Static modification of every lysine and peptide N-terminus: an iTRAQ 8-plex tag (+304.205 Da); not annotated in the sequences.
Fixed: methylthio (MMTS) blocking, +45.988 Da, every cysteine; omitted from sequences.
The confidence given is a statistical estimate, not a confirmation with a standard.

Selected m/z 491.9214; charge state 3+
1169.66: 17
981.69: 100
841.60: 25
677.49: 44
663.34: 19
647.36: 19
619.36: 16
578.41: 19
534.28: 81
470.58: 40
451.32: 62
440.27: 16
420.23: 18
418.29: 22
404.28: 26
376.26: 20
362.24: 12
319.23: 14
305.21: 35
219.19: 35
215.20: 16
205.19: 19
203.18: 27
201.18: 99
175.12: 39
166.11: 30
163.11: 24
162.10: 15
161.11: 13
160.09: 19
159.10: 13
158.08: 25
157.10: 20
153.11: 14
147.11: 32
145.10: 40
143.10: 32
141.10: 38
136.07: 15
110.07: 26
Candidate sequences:
- GGDLM(ox)AYDRR: 95%
Mods: oxidation on M5
Formula: C54[13C]7H100N19[15N]O20S
Matched intensity: 23%
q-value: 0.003
Stretches of unproven order: G2-D3, M5-D8
Peak identities:
  136.07 imm. Y
  166.11 y2^2
  175.12 y1
  305.21 whole tag
  362.24 b1
  470.58 prec-CH4SO^3
  534.28 b3
  647.36 b4

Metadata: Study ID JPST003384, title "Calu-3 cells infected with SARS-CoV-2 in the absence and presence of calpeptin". This sample is of Homo sapiens origin. The sample: strain: Calu-3; material: cells. For digestion, trypsin was used. These spectra were measured on TripleTOF 5600.